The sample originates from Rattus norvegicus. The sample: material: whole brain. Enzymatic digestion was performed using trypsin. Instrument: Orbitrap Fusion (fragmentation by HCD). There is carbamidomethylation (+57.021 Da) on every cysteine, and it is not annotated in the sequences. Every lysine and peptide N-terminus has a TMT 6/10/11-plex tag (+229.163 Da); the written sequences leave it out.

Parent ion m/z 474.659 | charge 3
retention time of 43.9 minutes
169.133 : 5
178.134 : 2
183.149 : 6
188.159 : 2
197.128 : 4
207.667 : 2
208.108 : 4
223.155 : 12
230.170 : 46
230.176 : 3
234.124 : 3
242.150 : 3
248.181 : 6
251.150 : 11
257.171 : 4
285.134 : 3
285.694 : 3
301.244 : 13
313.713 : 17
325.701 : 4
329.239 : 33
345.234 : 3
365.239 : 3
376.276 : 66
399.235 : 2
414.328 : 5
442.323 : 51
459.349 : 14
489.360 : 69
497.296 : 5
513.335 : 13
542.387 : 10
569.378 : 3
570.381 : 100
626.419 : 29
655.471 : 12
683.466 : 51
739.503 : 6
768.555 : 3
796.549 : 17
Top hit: VIQLLHLK
ID confidence: moderate
Lower-ranked matches: VIQLLHIK [very low]
The I/L forms fit the peaks equally well.
Neutral mass: 1420.955 Da
Ion assignments under the best match: b3 at 570.381, y2 at 489.360, y1 at 376.276, b4 at 683.466, b2 at 442.323, cleaved tag at 230.170, b1 at 329.239, y3 at 626.419, y3 2+ at 313.713, b5 at 796.549, a1 at 301.244, a4 at 655.471, int. LH-CO at 223.155, int. LH at 251.150, a3 at 542.387, y4 at 739.503, a2 at 414.328, int. IQ at 242.150, a5 at 768.555